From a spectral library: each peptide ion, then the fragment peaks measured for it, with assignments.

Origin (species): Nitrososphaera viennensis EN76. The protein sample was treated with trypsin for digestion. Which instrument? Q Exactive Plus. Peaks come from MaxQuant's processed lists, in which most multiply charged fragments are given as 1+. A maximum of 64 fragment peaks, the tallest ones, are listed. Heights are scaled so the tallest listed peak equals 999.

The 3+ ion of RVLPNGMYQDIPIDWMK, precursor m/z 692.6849
> mz=147.113 int=43 y1+
> mz=159.092 int=20 imm W
> mz=181.097 int=43
> mz=183.149 int=71 int(LP-CO)
> mz=201.123 int=25
> mz=211.144 int=33 int(LP)
> mz=212.102 int=24 int(PN)
> mz=227.066 int=22
> mz=233.661 int=11 b4++
> mz=244.093 int=95 int(QD)
> mz=256.176 int=18 b2+
> mz=269.124 int=18 int(PNG)
> mz=274.118 int=11 int(DW-CO)
> mz=278.153 int=64 y2+
> mz=290.682 int=22 b5++
> mz=292.129 int=90 int(YQ)
> mz=302.113 int=31 int(DW)
> mz=319.192 int=45 b6++
> mz=326.171 int=233 int(DIP)
> mz=341.266 int=54 a3+
> mz=369.260 int=304 b3+
> mz=390.129 int=26
> mz=407.156 int=112 int(YQD)
> mz=464.232 int=123 y3+
> mz=484.254 int=61
> mz=512.250 int=116 int(PIDW)
> mz=579.258 int=152 y4+
> mz=580.354 int=56 b5+
> mz=609.383 int=23 a6+
> mz=637.378 int=368 b6+
> mz=643.291 int=40 int(PIDWM)
> mz=740.425 int=189 a7+
> mz=751.394 int=50 b7-NH3+
> mz=768.418 int=621 b7+
> mz=771.381 int=10 y6-H2O+
> mz=789.396 int=999 y6+
> mz=806.314 int=62
> mz=902.481 int=86 y7+
> mz=903.485 int=135 a8+
> mz=931.481 int=176 b8+
> mz=1017.506 int=176 y8+
> mz=1059.531 int=12 b9+
> mz=1128.531 int=49 y9-NH3+
> mz=1145.564 int=41 y9+
> mz=1157.550 int=21 b10-NH3+
> mz=1174.568 int=511 b10+
> mz=1287.653 int=47 b11+
> mz=1308.626 int=30 y10+
Chance of being right: 0.99

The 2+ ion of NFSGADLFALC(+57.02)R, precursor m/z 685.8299
> mz=97.423 int=74
> mz=100.103 int=21
> mz=104.053 int=25
> mz=107.232 int=22
> mz=120.081 int=615 imm F
> mz=129.102 int=318
> mz=130.065 int=177
> mz=130.087 int=27
> mz=136.076 int=42
> mz=147.113 int=111
> mz=147.676 int=25
> mz=157.098 int=31
> mz=159.113 int=170
> mz=167.056 int=24
> mz=175.087 int=22
> mz=175.119 int=121 y1+
> mz=187.107 int=24
> mz=187.144 int=281
> mz=209.354 int=23
> mz=217.098 int=168
> mz=221.084 int=37
> mz=223.459 int=44
> mz=233.165 int=48
> mz=234.123 int=991 a2+
> mz=240.096 int=22
> mz=245.092 int=43 b2-NH3+
> mz=262.118 int=375 b2+
> mz=275.934 int=22
> mz=331.138 int=26 b3-H2O+
> mz=335.150 int=28 y2+
> mz=349.149 int=42 b3+
> mz=355.070 int=63
> mz=357.067 int=42
> mz=359.026 int=208
> mz=429.087 int=39
> mz=430.090 int=65
> mz=519.272 int=189 y4+
> mz=569.822 int=25
> mz=666.335 int=243 y5+
> mz=779.417 int=281 y6+
> mz=894.452 int=219 y7+
> mz=1022.510 int=315 y9+
> mz=1109.540 int=999 y10+
> mz=1266.590 int=104
Chance of being right: 0.99